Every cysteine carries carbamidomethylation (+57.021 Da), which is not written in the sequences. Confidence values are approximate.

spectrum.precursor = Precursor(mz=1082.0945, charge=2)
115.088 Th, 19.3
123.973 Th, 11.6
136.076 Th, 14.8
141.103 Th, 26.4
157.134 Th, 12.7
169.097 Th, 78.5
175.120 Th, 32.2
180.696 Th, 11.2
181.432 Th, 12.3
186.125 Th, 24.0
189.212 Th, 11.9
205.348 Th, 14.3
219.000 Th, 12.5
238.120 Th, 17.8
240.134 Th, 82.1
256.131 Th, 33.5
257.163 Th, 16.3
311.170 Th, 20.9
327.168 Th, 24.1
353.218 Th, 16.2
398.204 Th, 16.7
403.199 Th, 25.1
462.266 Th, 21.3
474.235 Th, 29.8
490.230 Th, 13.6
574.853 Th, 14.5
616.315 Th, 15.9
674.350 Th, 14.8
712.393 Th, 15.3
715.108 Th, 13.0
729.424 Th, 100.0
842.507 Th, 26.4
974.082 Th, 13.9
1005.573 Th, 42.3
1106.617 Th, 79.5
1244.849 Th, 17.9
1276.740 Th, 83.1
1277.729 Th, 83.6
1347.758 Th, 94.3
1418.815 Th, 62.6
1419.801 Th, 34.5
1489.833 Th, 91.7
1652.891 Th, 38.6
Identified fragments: 175.120 -> y1 +R | 462.266 -> y4 +SSL | 729.424 -> y7 +PAV | 842.507 -> y8 +L | 1005.573 -> y9 +Y | 1106.617 -> y10 +T | 1347.758 -> y13 +AGL | 1489.833 -> y15 +AA | 1652.891 -> y16 +Y | 674.350 -> b7 | 712.393 -> y7-17 | 157.134 -> a2 | 141.103 -> int. PA-28 | 169.097 -> int. PA | 238.120 -> int. ASP-18 | 240.134 -> int. PAA | 256.131 -> int. ASP | 327.168 -> int. ASPA | 403.199 -> int. PAAY | 474.235 -> int. PAAYA | 136.076 -> Imm-Y
Likeliest peptide: LASPAAYAAAGLTYLPAVSSLR
Chance of being right: 99%
Modifications: none
Elemental formula: C99H159N25O29
Calculated mass: 2162.1736 Da
Mass error: +0.4 ppm
Share of listed intensity explained: 63%
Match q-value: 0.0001
Taxon: Cupriavidus necator
Observed mass: 2162.174 Da

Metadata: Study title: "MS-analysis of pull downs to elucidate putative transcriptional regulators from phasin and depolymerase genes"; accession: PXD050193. This one is from Cupriavidus necator H16. The proteins were cleaved with trypsin. Acquired on Q Exactive HF. Processing: isotope clusters collapsed and converted to charge 1; other peaks left as measured.